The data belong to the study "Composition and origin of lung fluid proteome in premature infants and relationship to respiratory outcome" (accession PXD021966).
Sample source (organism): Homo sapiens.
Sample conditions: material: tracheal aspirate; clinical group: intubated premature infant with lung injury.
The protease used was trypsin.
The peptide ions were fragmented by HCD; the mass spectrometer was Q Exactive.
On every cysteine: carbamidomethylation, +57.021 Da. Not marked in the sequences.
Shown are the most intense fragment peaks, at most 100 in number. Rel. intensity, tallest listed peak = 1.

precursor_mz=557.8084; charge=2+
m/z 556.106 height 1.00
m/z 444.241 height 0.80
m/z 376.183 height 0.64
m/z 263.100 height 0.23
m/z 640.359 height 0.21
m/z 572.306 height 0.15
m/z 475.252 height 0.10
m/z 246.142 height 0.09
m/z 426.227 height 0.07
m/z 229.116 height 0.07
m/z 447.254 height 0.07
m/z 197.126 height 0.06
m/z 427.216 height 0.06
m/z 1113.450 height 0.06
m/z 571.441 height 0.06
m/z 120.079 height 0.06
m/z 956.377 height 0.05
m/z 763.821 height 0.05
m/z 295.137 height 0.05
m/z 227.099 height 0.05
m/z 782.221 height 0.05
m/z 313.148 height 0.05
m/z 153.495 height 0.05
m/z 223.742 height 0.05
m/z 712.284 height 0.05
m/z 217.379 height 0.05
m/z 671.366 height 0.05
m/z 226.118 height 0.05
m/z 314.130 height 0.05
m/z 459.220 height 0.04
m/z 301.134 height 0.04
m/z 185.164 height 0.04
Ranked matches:
1. FDLVPVPTNL	99%
Elemental formula: C53H83N11O15 | Cleavages seen: 6 of 9 | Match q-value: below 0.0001 | Species: Homo sapiens | Measured neutral mass: 1113.602 Da | Stretches of unproven order: F1-D2, P7-T8, N9-L10
Annotation:
444.24  y4
376.18  b3
263.10  b2
640.36  y6
572.31  b5
475.25  b4
246.14  y2
426.23  y4-H2O
229.12  y2-NH3
447.25  a4
197.13  internal VP
427.22  y4-NH3
120.08  imm F
295.14  internal PTN-H2O
313.15  internal PTN
671.37  b6